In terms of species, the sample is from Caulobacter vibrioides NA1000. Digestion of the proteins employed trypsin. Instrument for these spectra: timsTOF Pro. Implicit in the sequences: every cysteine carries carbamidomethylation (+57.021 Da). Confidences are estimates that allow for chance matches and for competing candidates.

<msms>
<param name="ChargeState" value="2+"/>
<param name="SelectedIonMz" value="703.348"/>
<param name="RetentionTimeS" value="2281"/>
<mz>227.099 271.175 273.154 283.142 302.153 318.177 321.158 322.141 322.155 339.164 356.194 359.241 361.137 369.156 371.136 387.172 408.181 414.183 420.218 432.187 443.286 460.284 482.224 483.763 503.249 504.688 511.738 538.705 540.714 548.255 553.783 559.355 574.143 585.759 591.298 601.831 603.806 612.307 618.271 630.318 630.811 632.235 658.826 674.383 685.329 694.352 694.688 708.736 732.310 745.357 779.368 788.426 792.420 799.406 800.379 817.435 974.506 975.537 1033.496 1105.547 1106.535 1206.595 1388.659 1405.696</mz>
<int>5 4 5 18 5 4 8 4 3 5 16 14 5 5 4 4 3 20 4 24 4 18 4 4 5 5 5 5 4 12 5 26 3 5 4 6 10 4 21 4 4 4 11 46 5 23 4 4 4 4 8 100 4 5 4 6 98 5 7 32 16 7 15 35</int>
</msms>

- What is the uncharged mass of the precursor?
  Multiplying (m/z − 1.00728) by 2 gives a neutral mass of 1404.681 Da.

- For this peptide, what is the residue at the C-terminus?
  Arginine (R).

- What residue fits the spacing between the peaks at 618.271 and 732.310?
  Subtraction gives 114.039, which matches the residue mass of asparagine (N) (114.043).

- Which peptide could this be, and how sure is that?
  AGATMWNDVTALR
Assignment confidence: 0.99
Also possible: -

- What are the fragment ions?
  271.175 y2-NH3
283.142 b4-H2O
359.241 y3
414.183 b5-H2O
432.187 b5
460.284 y4
559.355 y5
603.806 y10++
618.271 b6
630.318 y11-H2O++
630.811 y11-NH3++
658.826 y12-H2O++
674.383 y6
694.352 p-H2O++
732.310 b7
788.426 y7
974.506 y8
1105.547 y9
1206.595 y10
1405.696 p

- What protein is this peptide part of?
  Dihydropteroate synthase (CCNA_03332, A0A0H3CCU6), residues 101 to 113.

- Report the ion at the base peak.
  m/z 788.426 represents y7, namely the last 7 residues (NDVTALR), charge 1+.

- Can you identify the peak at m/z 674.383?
  m/z 674.383 corresponds to y6, i.e. the last 6 residues (DVTALR), charge 1+.

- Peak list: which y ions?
  y3, y4, y5, y6, y7, y8, y9 and y10.